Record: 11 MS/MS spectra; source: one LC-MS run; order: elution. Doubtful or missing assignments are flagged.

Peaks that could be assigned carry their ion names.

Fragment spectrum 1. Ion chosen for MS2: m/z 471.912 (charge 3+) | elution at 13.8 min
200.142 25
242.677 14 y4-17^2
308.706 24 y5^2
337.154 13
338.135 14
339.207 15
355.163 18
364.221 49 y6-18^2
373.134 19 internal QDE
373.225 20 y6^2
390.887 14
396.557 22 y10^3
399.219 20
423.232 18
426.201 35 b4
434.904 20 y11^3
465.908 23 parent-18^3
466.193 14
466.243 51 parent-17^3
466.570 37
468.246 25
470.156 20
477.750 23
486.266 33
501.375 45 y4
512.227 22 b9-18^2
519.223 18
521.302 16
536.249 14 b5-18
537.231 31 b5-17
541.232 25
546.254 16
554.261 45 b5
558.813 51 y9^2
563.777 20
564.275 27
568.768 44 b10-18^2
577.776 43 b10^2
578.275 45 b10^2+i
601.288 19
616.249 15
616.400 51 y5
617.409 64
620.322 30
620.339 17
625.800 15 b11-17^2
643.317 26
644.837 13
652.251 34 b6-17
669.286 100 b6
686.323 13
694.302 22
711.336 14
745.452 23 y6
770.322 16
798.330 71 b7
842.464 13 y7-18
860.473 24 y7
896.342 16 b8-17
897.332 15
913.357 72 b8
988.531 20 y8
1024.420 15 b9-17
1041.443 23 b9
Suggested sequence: [Glu->pyro-Glu]-EDAKQDEDKLIK, 0.65

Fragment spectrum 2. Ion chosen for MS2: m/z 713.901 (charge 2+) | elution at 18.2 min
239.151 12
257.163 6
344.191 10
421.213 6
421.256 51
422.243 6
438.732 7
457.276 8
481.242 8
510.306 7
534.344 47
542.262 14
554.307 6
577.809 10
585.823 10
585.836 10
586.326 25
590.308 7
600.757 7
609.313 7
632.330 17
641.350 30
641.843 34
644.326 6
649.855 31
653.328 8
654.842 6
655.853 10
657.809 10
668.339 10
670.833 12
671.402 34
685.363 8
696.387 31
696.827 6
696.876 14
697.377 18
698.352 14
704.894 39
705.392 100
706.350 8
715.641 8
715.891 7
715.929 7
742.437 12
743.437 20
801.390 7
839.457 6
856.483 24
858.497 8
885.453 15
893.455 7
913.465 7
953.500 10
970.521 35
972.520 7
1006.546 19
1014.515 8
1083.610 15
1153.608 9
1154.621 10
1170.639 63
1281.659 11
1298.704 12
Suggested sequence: no peptide assigned

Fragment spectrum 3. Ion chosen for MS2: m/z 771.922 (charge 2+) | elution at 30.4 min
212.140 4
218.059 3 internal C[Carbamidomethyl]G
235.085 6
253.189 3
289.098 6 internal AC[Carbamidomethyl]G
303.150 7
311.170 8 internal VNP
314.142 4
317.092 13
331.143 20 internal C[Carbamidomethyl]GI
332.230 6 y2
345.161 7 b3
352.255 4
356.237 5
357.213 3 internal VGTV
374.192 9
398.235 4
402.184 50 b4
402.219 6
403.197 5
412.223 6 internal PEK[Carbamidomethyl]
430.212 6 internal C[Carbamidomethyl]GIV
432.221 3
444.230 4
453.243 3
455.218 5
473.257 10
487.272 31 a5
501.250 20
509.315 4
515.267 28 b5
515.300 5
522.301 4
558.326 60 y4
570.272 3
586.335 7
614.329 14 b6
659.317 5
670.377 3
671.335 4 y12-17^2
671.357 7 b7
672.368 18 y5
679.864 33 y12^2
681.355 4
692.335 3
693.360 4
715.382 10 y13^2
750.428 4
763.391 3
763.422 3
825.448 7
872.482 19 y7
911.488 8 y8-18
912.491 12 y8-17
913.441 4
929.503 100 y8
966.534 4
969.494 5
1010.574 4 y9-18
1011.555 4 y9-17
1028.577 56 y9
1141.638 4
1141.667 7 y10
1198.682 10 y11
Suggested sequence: LAC[Carbamidomethyl]GIVGTVNPEK[Carbamidomethyl]K, 0.70; LAC[Carbamidomethyl]GIVGTVNPEKK[Carbamidomethyl], 0.05
Same sequence; the site is what is uncertain.

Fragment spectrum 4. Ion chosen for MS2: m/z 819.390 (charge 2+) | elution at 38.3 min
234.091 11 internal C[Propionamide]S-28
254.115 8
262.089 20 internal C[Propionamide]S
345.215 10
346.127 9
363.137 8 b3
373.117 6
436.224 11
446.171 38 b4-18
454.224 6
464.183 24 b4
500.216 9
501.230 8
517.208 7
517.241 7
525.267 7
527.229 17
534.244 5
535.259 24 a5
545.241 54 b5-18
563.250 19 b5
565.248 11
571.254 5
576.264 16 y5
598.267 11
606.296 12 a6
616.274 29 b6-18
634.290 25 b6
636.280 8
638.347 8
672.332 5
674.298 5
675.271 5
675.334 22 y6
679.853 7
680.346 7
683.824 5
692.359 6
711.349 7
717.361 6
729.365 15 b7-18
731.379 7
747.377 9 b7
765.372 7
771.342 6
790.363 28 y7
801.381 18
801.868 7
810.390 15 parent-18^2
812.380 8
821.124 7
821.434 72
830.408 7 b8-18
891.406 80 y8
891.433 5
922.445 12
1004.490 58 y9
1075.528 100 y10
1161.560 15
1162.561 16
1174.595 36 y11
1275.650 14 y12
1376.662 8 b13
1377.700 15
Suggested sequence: TC[Propionamide]STVALTDVNAEDK, 0.65

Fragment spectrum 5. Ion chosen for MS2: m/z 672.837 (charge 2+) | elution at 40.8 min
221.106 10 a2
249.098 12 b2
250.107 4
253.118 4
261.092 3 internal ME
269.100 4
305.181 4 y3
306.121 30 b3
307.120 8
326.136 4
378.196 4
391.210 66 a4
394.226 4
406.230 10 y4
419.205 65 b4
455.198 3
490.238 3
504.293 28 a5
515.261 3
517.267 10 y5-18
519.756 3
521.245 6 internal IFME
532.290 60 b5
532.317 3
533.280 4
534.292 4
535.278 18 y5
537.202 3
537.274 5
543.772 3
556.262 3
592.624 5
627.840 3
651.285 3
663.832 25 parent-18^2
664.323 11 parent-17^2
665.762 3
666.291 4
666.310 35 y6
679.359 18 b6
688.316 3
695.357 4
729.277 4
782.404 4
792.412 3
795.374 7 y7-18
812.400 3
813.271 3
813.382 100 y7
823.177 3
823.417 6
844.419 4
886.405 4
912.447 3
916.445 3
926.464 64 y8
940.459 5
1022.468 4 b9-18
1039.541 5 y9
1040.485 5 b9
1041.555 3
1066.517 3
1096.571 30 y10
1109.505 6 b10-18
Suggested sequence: [Glu->pyro-Glu]-EHGLIFMETSAK, 0.75

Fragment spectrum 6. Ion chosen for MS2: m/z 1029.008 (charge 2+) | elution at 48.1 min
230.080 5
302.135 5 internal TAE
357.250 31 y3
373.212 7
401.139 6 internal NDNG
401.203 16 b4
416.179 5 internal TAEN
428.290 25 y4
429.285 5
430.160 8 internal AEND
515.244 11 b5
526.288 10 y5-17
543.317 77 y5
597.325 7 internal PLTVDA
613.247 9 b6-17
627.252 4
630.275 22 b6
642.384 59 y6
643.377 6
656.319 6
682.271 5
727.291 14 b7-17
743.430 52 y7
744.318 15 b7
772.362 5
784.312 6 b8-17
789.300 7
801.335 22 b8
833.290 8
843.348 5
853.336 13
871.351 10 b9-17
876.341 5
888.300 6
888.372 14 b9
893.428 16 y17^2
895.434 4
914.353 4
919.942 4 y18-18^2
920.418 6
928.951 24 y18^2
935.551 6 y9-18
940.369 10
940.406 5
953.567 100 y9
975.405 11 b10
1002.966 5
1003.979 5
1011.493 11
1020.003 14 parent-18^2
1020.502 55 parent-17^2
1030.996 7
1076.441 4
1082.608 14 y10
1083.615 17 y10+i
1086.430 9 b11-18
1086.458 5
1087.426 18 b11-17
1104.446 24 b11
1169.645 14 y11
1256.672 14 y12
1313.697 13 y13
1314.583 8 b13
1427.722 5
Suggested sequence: VTAENDNGSSEPLTVDAPIK, 0.75

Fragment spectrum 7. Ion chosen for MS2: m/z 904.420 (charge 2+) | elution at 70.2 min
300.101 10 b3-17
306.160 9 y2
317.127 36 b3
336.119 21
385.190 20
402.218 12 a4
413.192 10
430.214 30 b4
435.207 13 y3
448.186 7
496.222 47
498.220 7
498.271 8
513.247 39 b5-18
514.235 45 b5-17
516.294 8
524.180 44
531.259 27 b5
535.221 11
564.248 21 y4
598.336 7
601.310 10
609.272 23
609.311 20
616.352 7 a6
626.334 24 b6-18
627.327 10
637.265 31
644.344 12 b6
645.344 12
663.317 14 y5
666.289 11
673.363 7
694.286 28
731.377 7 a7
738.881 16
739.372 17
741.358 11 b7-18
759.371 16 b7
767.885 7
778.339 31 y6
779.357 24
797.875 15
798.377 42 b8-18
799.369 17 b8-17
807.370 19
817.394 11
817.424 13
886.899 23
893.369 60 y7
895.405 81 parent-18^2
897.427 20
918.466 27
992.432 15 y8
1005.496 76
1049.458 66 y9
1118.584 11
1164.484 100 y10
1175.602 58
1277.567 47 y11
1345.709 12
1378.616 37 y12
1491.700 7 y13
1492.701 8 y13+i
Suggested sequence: QGMLTIDGVDDVEEMR, 0.99
Explained intensity: 55%; Bond coverage: 12 of 15

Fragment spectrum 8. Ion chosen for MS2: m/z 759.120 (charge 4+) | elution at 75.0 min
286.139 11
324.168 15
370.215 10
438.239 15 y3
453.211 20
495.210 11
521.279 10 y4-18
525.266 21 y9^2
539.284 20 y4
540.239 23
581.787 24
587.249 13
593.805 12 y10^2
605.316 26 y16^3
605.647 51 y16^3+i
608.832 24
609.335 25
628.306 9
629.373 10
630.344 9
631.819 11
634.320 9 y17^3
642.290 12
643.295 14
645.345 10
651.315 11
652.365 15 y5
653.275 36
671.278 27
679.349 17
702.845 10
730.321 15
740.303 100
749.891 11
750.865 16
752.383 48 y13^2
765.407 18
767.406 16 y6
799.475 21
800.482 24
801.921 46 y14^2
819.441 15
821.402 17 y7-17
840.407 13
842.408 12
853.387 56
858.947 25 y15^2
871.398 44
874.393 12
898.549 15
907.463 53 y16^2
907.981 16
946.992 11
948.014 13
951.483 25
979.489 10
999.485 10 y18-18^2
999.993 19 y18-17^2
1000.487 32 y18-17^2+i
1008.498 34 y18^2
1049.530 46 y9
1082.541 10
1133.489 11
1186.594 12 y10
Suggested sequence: AHVETMSLFDSPNVFGLHPNADITYQK via the M+2 peak, 0.85
Explained intensity: 40%; Bond coverage: 12 of 26

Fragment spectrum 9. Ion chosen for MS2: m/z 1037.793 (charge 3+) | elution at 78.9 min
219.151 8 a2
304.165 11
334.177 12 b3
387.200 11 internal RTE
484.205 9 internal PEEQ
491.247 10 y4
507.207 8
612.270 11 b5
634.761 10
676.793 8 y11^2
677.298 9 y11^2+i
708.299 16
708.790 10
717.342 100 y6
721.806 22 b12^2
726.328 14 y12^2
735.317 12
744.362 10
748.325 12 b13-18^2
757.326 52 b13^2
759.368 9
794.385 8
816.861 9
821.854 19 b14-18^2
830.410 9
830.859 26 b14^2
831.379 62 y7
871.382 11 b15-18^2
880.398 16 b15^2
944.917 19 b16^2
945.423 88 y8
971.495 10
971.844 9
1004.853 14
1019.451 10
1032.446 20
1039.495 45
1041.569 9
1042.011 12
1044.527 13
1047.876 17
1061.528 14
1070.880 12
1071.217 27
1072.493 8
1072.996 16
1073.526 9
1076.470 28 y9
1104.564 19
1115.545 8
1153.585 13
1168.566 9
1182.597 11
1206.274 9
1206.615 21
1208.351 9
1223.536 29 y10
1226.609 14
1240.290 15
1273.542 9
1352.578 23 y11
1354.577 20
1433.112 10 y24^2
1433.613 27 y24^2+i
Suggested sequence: FVSS[Formyl]YEDARTEEAFVEFMNNPEEQSK, 0.60; FVSSYEDART[Formyl]EEAFVEFMNNPEEQSK, 0.15; FVS[Formyl]SYEDARTEEAFVEFMNNPEEQSK, 0.05
Same sequence; the site is what is uncertain.

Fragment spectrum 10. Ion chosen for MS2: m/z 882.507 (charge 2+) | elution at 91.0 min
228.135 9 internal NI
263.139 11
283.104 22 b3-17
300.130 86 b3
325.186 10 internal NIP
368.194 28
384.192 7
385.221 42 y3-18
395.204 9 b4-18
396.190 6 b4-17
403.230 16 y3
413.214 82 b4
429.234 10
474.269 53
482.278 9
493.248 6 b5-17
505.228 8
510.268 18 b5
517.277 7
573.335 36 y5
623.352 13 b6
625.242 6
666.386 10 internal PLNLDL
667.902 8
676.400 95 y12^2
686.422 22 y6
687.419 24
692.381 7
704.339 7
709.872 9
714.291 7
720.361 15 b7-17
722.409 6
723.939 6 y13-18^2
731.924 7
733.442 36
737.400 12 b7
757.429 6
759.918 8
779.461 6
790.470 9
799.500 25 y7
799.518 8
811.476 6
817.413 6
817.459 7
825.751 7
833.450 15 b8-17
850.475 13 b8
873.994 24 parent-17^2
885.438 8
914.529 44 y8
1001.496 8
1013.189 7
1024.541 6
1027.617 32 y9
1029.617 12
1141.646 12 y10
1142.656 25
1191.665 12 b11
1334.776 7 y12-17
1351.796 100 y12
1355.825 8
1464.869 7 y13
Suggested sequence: GQNIPLNLDLLAVVER, 0.98
Explained intensity: 68%; Bond coverage: 10 of 15

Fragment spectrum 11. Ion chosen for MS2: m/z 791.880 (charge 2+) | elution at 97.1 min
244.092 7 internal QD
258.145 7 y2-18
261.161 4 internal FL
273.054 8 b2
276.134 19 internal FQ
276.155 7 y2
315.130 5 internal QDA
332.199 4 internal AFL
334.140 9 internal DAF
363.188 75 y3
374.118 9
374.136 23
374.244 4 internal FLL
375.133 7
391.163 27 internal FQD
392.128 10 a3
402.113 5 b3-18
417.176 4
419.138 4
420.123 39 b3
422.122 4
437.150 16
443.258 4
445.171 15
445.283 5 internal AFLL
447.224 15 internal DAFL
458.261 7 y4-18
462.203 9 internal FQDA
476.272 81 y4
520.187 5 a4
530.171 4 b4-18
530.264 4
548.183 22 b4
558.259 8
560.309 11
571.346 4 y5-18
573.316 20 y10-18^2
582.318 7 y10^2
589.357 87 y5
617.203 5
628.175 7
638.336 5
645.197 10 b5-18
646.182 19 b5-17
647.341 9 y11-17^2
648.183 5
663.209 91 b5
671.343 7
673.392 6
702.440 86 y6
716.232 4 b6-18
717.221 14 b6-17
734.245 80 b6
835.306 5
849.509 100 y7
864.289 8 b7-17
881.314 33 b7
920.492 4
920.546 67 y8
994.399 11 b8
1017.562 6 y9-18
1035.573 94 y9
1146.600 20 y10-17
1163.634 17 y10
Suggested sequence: C[Pyro-carbamidomethyl]EFQDAFLLISEK, 0.75

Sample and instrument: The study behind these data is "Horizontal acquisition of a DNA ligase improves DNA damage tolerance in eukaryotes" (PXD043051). Derived from Adineta vaga. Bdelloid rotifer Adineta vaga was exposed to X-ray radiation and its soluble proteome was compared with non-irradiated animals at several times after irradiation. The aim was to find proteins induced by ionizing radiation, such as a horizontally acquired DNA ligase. Sample conditions: material: whole animal soluble protein extract. Proteins were proteolysed with trypsin. Note that the instrument was timsTOF Pro.